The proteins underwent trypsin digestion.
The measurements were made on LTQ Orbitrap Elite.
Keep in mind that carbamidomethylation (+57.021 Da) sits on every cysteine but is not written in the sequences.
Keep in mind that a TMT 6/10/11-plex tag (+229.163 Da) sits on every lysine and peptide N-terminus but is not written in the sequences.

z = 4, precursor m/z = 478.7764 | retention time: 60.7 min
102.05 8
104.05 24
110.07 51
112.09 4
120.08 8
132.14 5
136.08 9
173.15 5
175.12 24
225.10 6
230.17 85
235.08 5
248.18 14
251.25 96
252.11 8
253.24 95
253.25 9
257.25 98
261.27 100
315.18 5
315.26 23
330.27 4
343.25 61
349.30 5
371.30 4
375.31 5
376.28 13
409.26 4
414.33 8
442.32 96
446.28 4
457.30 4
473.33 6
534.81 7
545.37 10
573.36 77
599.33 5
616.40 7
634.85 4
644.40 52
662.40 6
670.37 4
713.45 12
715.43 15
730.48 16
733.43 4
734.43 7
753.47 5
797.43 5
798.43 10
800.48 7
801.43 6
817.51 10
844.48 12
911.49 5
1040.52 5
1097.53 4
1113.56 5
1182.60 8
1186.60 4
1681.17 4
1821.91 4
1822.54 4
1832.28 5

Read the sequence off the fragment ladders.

Neutral precursor mass: 1911.076 Da, from m/z 478.7764 at charge 4+.

Stepping through the y ions from the C-terminus, beginning from water plus a proton (19.018):
y1 175.12: +156.10 = R
y? 730.48: +555.36 = a gap, left open
y? 817.51: +87.03 = S
End of the y ladder to MH+: 1094.57 = a gap, left open

From the N-terminus, the b series, with one proton (1.007) as its origin:
b1 343.25: +342.24 = L/I with the terminal +229.16
b2 442.32: +99.07 = V
b3 573.36: +131.04 = M
b4 644.40: +71.04 = A
b5 715.43: +71.03 = A
b6 844.48: +129.05 = E

From b 844.48, y 817.51 and the neutral mass: 251.10 = possibly H + N

These singly charged ions give only part of the sequence: LVMAAE[gap 251.10]S[gap 555.36]R. L is written for L/I.

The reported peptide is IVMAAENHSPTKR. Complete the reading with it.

- NH: calculated 251.102, observed 251.10
- PTK[TMT6plex]: calculated 555.358, observed 555.36
Calculated mass 1911.077 Da; observed 1911.076 Da.

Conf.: high, 99%
Peak labels:
ion	m/z
imm. E	102.05
imm. M	104.05
imm. H	110.07
imm. R-NH3	112.09
y1	175.12
int HS	225.10
whole tag	230.17
int NH	252.11
a1	315.26
b1	343.25
y5++	409.26
a2	414.33
b2	442.32
y7++	534.81
a3	545.37
b3	573.36
y8++	599.33
y3-NH3	616.40
y9++	634.85
b4	644.40
y10++	670.37
y4-NH3	713.45
b5	715.43
y4	730.48
y5-NH3	800.48
y5	817.51
b6	844.48